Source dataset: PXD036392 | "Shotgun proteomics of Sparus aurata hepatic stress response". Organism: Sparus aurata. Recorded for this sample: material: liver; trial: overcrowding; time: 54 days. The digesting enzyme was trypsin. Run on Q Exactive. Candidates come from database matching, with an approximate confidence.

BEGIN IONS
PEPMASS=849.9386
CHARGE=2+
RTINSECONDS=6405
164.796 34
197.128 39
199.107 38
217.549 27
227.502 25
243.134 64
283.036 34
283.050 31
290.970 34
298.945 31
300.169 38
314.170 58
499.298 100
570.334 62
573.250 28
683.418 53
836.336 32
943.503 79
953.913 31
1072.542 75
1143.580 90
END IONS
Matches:
#1 LEAELAEMELAPVQR (0.99)
PTMs: none | Theoretical neutral mass: 1697.8658 Da | Mass error: -1.9 ppm | Matched intensity: 62% | Backbone bonds with an ion: 8 of 14 | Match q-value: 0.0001 | Protein match: LLGL scribble cell polarity complex component 2 (LLGL2, A0A671VEN7) | Protein positions: 680-694 | Measured neutral mass: 1697.863 Da | Stretches of unproven order: L1-E2, E4-L5, M8-E9, P12-R15
Fragment annotation:
* 197.13 = int(PV)
* 243.13 = b2
* 314.17 = b3
* 499.30 = y4
* 570.33 = y5
* 683.42 = y6
* 943.50 = y8
* 1072.54 = y9
* 1143.58 = y10